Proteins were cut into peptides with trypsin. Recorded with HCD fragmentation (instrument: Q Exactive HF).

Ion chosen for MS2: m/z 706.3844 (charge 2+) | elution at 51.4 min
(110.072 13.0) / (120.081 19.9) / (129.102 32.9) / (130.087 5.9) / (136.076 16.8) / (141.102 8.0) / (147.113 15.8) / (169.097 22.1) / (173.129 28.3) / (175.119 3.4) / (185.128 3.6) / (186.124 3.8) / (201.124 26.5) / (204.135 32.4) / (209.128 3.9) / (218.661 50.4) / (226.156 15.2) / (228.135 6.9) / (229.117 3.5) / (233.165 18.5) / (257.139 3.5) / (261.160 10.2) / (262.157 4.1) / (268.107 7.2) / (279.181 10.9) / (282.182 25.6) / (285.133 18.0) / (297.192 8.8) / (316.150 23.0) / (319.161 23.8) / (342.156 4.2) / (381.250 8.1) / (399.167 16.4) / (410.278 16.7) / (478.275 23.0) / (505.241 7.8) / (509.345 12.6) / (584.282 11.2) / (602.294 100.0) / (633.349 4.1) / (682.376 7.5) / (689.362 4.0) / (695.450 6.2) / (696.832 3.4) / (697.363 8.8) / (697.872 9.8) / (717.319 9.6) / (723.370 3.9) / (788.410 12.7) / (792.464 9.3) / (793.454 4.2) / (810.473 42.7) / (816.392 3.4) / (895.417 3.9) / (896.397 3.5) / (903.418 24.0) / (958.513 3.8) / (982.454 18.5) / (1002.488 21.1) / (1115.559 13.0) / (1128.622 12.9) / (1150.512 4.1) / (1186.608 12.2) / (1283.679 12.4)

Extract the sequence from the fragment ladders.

For precursor m/z 706.3844 and charge 2+: neutral mass 1410.754 Da.

y series, C-terminal end first, starting from the mass of water plus a proton (19.018):
y1 147.113: +128.095 = K
y2 204.135: +57.022 = G
y3 319.161: +115.026 = D
y4 505.241: +186.080 = W
y5 602.294: +97.053 = P
y6 717.319: +115.025 = D
y7 816.392: +99.073 = V
y8 903.418: +87.026 = S
y9 1002.488: +99.070 = V
y10 1115.559: +113.071 = L/I
y11 1186.608: +71.049 = A
y12 1283.679: +97.071 = P
Remainder from the last y ion to MH+: 128.08 = K

b ladder as read from the N-terminus, with a proton (1.007) as the base:
b2 226.156: +225.149 = perhaps K + P (order unknown)
b3 297.192: +71.036 = A
b4 410.278: +113.086 = L/I
b5 509.345: +99.067 = V
b7 695.450: +186.105 = perhaps S + V (order unknown)
b8 810.473: +115.023 = D

Spectrum assigned to KPAIVSVDPWDGK (calc. 1410.751 Da). These steps cannot tell L from I.

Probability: 99%
What each peak is: 602.294 is y5; 810.473 is b8; 129.102 is y1-H2O; 204.135 is y2; 282.182 is int(PAI); 903.418 is y8; 319.161 is y3; 169.097 is int(PA); 1002.488 is y9; 410.278 is b4; 399.167 is int(DPW); 147.113 is y1; 226.156 is b2; 1115.559 is y10; 509.345 is b5; 1283.679 is y12; 1186.608 is y11; 584.282 is y5-H2O; 279.181 is b3-H2O; 697.872 is prec-NH3^2; 717.319 is y6; 792.464 is b8-H2O; 297.192 is b3; 381.250 is int(PAIV); 141.102 is int(PA-CO); 505.241 is y4; 695.450 is b7; 130.087 is y1-NH3; 793.454 is b8-NH3; 209.128 is b2-NH3; 186.124 is y2-H2O; 185.128 is int(AI); 816.392 is y7